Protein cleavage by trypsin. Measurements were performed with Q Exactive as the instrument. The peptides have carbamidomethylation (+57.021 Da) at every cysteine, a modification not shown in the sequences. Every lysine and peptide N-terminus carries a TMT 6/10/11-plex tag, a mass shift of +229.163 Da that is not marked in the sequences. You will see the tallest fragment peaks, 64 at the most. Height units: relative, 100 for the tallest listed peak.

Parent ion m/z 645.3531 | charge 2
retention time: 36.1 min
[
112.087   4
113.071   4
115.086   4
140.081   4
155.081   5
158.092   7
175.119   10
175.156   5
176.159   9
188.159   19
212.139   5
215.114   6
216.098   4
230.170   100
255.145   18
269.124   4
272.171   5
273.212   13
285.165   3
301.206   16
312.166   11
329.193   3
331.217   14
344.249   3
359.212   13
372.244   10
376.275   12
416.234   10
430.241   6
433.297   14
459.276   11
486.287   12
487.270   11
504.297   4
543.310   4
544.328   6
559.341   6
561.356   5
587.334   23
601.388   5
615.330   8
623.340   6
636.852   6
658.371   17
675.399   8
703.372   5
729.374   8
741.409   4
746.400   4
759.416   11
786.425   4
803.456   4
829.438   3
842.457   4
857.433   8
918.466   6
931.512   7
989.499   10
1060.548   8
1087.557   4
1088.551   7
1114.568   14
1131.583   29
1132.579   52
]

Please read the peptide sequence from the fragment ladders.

A precursor at m/z 645.3531 with charge 2+ means a neutral mass of 1288.692 Da.

In the y series, reading runs from the C-terminus and begins at water plus a proton (19.018):
y1 175.119: +156.101 = R
y2 272.171: +97.052 = P
y3 329.193: +57.022 = G
y4 430.241: +101.048 = T
y? 703.372: +273.131 = a gap, perhaps C(+57.02) + L/I, or S + W
y? 918.466: +215.094 = a gap, perhaps N + T, or Q + S
y? 989.499: +71.033 = A
What is left from the last y ion to MH+: 300.20 = A with the terminal +229.16

Reading the b ions from the N-terminus, with a proton (1.007) as the start:
b1 301.206: +300.199 = A with the terminal +229.16
b2 372.244: +71.038 = A
b3 486.287: +114.043 = N
b4 587.334: +101.047 = T
b5 658.371: +71.037 = A
b6 759.416: +101.045 = T

b 759.416 plus y 430.241 differs from the neutral mass plus two protons by 101.05 = T

With a calculated mass of 1288.694 Da, AANTATTTGPR is the matched peptide.

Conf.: very high
Ion assignments:
* 112.09 = imm R-NH3
* 158.09 = y1-NH3
* 175.12 = y1
* 230.17 = intact tag
* 255.15 = y2-NH3
* 272.17 = y2
* 273.21 = a1
* 301.21 = b1
* 312.17 = y3-NH3
* 329.19 = y3
* 344.25 = a2
* 372.24 = b2
* 430.24 = y4
* 486.29 = b3
* 559.34 = a4
* 587.33 = b4
* 658.37 = b5
* 703.37 = y7
* 741.41 = b6-H2O
* 759.42 = b6
* 842.46 = b7-H2O
* 918.47 = y9
* 989.50 = y10